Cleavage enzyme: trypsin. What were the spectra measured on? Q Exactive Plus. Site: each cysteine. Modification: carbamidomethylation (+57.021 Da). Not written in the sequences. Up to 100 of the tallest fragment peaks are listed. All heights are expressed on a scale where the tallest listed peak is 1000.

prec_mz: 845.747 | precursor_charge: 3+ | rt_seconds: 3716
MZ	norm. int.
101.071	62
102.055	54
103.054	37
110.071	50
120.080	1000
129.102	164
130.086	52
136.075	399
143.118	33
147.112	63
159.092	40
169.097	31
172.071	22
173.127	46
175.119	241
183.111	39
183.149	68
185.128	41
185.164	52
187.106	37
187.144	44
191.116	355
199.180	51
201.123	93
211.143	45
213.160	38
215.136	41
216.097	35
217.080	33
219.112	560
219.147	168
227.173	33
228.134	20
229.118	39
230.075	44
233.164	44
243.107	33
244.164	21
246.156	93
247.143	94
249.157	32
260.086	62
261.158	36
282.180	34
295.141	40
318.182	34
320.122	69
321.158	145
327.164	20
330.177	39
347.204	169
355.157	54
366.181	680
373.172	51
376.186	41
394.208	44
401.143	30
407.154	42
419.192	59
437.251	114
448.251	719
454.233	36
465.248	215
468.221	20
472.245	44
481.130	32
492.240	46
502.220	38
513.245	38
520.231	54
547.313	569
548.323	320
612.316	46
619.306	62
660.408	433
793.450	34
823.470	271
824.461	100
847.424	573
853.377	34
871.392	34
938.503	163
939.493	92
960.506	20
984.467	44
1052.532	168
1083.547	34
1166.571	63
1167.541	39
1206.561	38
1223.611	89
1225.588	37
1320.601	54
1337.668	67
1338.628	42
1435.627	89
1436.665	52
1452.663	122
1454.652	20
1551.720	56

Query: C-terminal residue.
Residue: arginine (R).

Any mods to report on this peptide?
Nope.

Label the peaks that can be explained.
120.080 = F immonium, 136.075 = Y immonium, 172.071 = int. NG, 173.127 = int. SL-CO, 175.119 = y1+, 183.111 = int. SL-H2O, 185.164 = int. LV-CO, 191.116 = a2+, 201.123 = int. SL, 213.160 = int. LV, 219.112 = b2+, 219.147 = int. FV-CO, 230.075 = int. DN, 246.156 = y2+, 247.143 = int. FV, 260.086 = int. GDS, 295.141 = int. FF, 320.122 = int. FGD, 330.177 = y3-NH3+, 347.204 = y3+, 366.181 = b3+, 373.172 = int. GDSL, 394.208 = int. FFV, 401.143 = int. DNGN, 407.154 = int. FGDS, 419.192 = int. VFGD, 437.251 = a4+, 448.251 = y4+, 465.248 = b4+, 547.313 = y5+, 612.316 = b5+, 660.408 = y6+, 823.470 = y7+, 853.377 = b8-H2O+, 871.392 = b8+, 938.503 = y8+, 984.467 = b9+, 1052.532 = y9+, 1083.547 = b10+, 1166.571 = y10+, 1206.561 = y11-NH3+, 1223.611 = y11+, 1320.601 = y12-NH3+, 1337.668 = y12+, 1435.627 = y13-NH3+, 1452.663 = y13+, 1551.720 = y14+

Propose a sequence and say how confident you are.
- AFFVFGDSLVDNGNNDYLVTTAR (prob. 99%)

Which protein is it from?
GDSL esterase/lipase LTL1 (LTL1, Q9M8Y5), residues 29 to 51; number of other genes with the same peptide: 2.